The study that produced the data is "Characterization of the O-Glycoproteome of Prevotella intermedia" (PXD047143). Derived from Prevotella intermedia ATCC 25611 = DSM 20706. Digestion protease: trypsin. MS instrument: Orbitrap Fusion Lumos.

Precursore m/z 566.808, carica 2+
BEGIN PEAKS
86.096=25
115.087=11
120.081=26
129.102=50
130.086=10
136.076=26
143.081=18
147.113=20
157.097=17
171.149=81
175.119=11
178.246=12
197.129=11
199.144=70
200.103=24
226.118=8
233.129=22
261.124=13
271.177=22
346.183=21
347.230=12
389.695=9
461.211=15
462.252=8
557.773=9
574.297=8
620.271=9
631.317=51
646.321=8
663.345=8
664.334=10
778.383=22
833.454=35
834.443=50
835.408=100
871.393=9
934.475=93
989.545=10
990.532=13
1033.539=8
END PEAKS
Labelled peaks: 175.119 [y1 +R] | 346.183 [y3 +NG] | 461.211 [y4 +D] | 574.297 [y5 +I] | 631.317 [y6 +G] | 778.383 [y7 +F] | 389.695 [y7++] | 835.408 [y8 +G] | 934.475 [y9 +V] | 1033.539 [y10 +V] | 199.144 [b2 +VV] | 171.149 [a2] | 129.102 [int(VG-CO)] | 157.097 [int(VG)] | 86.096 [immonium L/I] | 120.081 [immonium F]
Interpretation: VVVGFGIDNGR
Estimated probability: 99%
PTMs: none
Chemical formula: C50H81N15O15
Explained intensity: 62%
Bond coverage: 9 of 10
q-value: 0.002
Measured neutral mass: 1131.601 Da